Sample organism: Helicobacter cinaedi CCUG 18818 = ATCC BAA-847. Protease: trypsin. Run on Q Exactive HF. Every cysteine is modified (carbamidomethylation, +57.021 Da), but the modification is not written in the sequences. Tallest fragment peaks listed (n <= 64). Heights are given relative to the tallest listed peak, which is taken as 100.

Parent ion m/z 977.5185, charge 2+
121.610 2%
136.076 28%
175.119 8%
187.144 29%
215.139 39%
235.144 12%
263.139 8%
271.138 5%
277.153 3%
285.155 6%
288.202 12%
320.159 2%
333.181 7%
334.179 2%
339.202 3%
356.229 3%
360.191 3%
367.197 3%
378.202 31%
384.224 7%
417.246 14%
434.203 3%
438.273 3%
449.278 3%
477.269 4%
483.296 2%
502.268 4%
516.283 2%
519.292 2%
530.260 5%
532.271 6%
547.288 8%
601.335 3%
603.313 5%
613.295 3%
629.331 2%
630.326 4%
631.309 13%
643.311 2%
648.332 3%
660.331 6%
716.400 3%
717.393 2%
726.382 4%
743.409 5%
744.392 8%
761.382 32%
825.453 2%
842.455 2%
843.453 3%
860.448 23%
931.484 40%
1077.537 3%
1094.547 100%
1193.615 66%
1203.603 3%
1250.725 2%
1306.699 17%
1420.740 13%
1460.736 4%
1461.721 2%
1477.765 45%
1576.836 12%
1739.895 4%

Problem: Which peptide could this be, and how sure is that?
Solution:
- TLYVGNLVYAVTQDELR (near certain, 99%)

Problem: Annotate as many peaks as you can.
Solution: 1094.55 y9; 1193.62 y10; 1477.77 y13; 931.48 y8; 215.14 b2; 761.38 y6; 378.20 b3; 187.14 a2; 136.08 immonium Y; 860.45 y7; 1306.70 y11; 417.25 y3; 631.31 b6-17; 1420.74 y12; 1576.84 y14; 235.14 int YV-28; 288.20 y2; 175.12 y1; 744.39 b7-17; 263.14 int YV; 384.22 int VGNL; 532.27 y4; 285.16 int GNL; 660.33 y5; 743.41 b7-18; 271.14 int VGN; 630.33 b6-18; 1739.90 y15; 477.27 b4; 1460.74 y13-17; 434.20 int YVGN; 277.15 int LY; 449.28 a4; 360.19 b3-18; 648.33 b6; 843.45 b8-17; 320.16 int YVG; 516.28 b5-18; 334.18 int VYA

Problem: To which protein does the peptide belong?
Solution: RRM domain-containing protein (HCCG_00919, A0ABN0B9W2), residues 13 to 29 (shared; other genes: 1).

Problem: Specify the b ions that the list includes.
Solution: b2, b3, b4 and b6.